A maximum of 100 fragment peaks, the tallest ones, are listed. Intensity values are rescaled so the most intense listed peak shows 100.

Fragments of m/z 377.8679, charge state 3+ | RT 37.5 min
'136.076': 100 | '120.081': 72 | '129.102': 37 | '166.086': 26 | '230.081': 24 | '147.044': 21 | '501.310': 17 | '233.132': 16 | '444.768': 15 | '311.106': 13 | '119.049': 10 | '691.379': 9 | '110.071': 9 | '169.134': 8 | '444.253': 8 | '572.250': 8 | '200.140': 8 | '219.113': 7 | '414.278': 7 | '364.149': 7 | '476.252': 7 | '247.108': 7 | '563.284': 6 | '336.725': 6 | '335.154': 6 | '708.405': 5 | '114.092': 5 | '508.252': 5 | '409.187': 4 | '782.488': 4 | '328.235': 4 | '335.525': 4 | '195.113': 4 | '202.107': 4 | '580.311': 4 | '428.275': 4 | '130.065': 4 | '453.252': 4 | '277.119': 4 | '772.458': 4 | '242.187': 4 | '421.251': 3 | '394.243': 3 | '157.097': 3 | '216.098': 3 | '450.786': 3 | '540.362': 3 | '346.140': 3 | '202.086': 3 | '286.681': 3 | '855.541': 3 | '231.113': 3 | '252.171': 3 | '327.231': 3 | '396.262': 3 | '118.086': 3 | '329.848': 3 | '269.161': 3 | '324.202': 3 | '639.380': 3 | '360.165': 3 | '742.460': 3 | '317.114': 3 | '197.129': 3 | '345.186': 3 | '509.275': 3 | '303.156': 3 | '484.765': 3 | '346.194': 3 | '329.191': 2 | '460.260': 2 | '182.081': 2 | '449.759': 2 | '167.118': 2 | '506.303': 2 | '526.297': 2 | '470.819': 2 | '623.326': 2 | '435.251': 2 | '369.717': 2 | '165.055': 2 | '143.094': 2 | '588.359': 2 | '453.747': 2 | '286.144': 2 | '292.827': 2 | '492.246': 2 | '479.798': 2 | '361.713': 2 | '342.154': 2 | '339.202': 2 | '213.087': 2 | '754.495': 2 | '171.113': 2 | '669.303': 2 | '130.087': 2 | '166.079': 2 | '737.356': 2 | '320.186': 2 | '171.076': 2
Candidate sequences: {"YM[Oxidation]IKAKSQF": "99%"}
Formula: C52H82N12O14S
Calculated mass: 1130.5794 Da
Intensity explained: 44%
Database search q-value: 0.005
From protein: AP-1 complex subunit mu-1 (AP1M1, Q9BXS5)
Species: Homo sapiens
Neutral mass: 1130.582 Da
Order taken from the database: K6-Q8
Ion assignments: 120.08 imm F; 136.08 imm Y; 166.09 y1; 200.14 KA internal; 216.10 SQ internal; 242.19 IK internal; 247.11 b2-CH4SO; 277.12 y2-NH3; 303.16 b5-H2O(2+); 311.11 b2; 328.24 KAK internal; 346.19 y6-NH3(2+); 364.15 y3-NH3; 460.26 M[Oxidation]IKA internal; 476.25 y8-NH3(2+); 484.77 y8(2+); 492.25 y4-NH3; 509.28 y4; 563.28 y5-NH3; 580.31 y5; 623.33 b5; 691.38 y6-NH3; 708.41 y6

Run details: The sample was sourced from Homo sapiens. Conditions of this sample: extract: HLA-I bound peptides (immunoprecipitation). Digestion: none; peptides measured without protease treatment. Run on Orbitrap Fusion Lumos, fragmented with HCD.